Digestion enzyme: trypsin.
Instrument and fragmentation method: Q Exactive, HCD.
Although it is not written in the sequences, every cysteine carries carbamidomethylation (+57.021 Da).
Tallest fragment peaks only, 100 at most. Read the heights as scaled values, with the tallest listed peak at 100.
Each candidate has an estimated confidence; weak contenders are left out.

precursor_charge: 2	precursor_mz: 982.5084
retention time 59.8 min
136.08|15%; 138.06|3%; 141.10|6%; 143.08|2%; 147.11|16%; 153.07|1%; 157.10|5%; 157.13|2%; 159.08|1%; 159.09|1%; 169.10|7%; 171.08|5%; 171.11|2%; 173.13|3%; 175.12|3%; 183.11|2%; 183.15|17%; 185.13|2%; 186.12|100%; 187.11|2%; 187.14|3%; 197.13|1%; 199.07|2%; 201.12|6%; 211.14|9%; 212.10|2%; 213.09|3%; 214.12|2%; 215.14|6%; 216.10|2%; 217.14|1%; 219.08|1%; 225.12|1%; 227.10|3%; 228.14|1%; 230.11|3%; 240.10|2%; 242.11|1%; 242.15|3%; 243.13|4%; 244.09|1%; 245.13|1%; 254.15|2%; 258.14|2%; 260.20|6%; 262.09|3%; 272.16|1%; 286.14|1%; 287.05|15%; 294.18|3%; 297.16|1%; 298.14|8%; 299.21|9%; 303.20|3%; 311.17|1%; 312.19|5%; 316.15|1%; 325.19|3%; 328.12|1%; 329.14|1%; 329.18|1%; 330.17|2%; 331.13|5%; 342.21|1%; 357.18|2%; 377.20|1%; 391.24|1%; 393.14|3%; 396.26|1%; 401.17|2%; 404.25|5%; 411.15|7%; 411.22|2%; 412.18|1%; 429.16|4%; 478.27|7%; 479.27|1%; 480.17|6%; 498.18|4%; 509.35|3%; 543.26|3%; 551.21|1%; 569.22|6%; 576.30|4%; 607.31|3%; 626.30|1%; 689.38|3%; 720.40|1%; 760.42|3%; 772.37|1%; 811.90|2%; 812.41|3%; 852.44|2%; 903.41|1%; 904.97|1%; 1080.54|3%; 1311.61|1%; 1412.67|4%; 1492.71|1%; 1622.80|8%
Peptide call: (carb)-IGKPITCATQMLESMIK - 0.90
Modifications: carbamylation on the N-terminus
Formula: C83H146N22O26S3
Theoretical neutral mass: 1962.9941 Da
Precursor error: +4.2 ppm
Intensity explained: 43%
Cleavages seen: 13 of 16
Order not shown by the fragments: P4-I5, T9-M11
Assigned peaks:
y1 +K 147.11
y2 +I 260.20
y3 +M 391.24
y4 +S 478.27
y5 +E 607.31
y6 +L 720.40
y9 +TQM 1080.54
y10(2+) +A 576.30
y11 +C 1311.61
y12 +T 1412.67
y14 +PI 1622.80
y14(2+) 811.90
b1 +(carb)-I 157.10
b2 +G 214.12
b3 +K 342.21
b3-NH3 325.19
a2 186.12
internal PIT-H2O 294.18
internal PIT 312.19
internal LES 330.17
internal GKPI 396.26
internal PITCA 543.26
y14(2+)+i 812.41